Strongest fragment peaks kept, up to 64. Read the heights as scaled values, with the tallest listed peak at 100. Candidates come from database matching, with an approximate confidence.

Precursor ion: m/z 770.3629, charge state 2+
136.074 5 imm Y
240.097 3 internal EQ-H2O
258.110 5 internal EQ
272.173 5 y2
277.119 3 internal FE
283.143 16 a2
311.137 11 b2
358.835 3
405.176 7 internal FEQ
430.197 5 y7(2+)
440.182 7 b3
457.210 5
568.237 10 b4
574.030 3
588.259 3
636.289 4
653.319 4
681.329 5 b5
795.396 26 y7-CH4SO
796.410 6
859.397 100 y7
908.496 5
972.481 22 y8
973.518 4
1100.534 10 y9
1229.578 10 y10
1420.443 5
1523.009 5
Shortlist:
- YFEQLPDEM[Oxidation]VPR: fairly confident, 90%
Modified residues: oxidation on M9 | Elemental formula: C69H102N16O22S | Calculated monoisotopic mass: 1538.7075 Da | Precursor mass error: +2.4 ppm | Share of listed intensity explained: 84% | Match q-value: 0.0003

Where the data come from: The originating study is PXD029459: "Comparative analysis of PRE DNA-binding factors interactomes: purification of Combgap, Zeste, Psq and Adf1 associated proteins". Sample source (organism): Drosophila melanogaster. Conditions of this sample: strain: S2 cells; material: nuclear extract; extract: immunoprecipitation eluate. enzyme=trypsin. The mass spectrometer used for acquisition was Orbitrap Fusion Lumos.